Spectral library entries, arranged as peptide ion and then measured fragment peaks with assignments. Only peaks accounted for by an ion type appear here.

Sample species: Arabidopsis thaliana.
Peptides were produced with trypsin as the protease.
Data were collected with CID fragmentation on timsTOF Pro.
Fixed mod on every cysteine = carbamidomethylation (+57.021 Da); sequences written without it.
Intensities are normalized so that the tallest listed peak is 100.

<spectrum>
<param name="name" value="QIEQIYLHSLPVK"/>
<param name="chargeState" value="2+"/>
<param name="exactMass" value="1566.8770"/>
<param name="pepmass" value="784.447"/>
<mz>225.129 343.241 353.186 354.169 371.194 481.249 482.229 499.254 543.348 590.358 594.330 599.363 604.824 613.337 680.414 793.502 956.564 1069.652 1095.548 1197.712 1225.658 1326.754</mz>
<intensity>8 100 13 8 24 8 49 8 10 11 41 12 7 22 44 11 65 32 18 17 11 10</intensity>
<ann>"b2-NH3" "y3" "b3-H2O" "b3-NH3" "b3" "b4-H2O" "b4-NH3" "b4" "y5" "y10-H2O^2+" "b5-H2O" "y10^2+" "b10-NH3^2+" "b10^2+" "y6" "y7" "y8" "y9" "b9-NH3" "y10" "b10" "y11"</ann>
</spectrum>
Conf.: confident, 99%